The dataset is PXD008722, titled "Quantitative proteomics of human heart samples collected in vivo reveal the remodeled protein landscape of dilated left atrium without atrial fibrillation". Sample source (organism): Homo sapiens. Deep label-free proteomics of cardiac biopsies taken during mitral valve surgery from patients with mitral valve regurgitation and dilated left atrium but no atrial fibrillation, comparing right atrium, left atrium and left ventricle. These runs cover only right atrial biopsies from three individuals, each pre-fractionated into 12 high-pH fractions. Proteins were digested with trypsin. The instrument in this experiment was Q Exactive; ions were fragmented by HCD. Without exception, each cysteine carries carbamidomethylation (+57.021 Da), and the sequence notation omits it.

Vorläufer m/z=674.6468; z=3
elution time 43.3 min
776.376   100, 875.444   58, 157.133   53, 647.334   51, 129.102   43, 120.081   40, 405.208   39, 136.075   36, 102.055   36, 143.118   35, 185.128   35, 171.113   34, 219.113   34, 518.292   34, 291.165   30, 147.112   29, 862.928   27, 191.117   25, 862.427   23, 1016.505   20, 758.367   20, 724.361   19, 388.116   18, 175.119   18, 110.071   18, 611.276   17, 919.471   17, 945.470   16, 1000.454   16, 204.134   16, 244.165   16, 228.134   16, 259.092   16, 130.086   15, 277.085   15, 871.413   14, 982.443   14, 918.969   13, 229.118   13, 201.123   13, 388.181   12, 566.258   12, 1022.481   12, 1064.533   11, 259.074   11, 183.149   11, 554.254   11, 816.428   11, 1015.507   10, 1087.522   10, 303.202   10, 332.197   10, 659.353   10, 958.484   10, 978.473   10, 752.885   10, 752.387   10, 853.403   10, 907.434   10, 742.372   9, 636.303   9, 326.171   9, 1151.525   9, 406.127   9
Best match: VAGTGEGGLEEM[Oxidation]VEELNSGK
Match confidence: secure, 99%
Modifications: oxidation on M12
Molecular formula: C82H136N22O35S
Error: -3.6 ppm
Intensity explained: 60%
Protein's organism: Homo sapiens
Annotation:
776.376   100 y7, 875.444   58 y8, 157.133   53 ?, 647.334   51 y6, 129.102   43 y1-H2O, 120.081   40 ?, 405.208   39 y4, 136.075   36 ?, 102.055   36 Imm-E, 143.118   35 a2, 185.128   35 ?, 171.113   34 b2, 219.113   34 ?, 518.292   34 y5, 291.165   30 y3, 147.112   29 y1, 862.928   27 ?, 191.117   25 ?, 862.427   23 ?, 1016.505   20 ?, 758.367   20 y7-H2O, 724.361   19 b9-H2O, 388.116   18 internal EEM[Oxidation]-H2O, 175.119   18 ?, 110.071   18 ?, 611.276   17 b8-H2O, 919.471   17 ?, 945.470   16 ?, 1000.454   16 b11, 204.134   16 y2, 244.165   16 ?, 228.134   16 b3, 259.092   16 internal EE, 130.086   15 y1-NH3, 277.085   15 internal EM[Oxidation], 871.413   14 b10, 982.443   14 b11-H2O, 918.969   13 ?, 229.118   13 internal VE, 201.123   13 internal VE-CO, 388.181   12 y4-NH3, 566.258   12 ?, 1022.481   12 y9, 1064.533   11 ?, 259.074   11 internal EM[Oxidation]-H2O, 183.149   11 ?, 554.254   11 b7-H2O, 816.428   11 ?, 1015.507   10 ?, 1087.522   10 y10-CH4SO, 303.202   10 ?, 332.197   10 ?, 659.353   10 ?, 958.484   10 y9-CH4SO, 978.473   10 ?, 752.885   10 ?, 752.387   10 ?, 853.403   10 b10-H2O, 907.434   10 ?, 742.372   9 b9, 636.303   9 ?, 326.171   9 ?, 1151.525   9 y10, 406.127   9 internal EEM[Oxidation]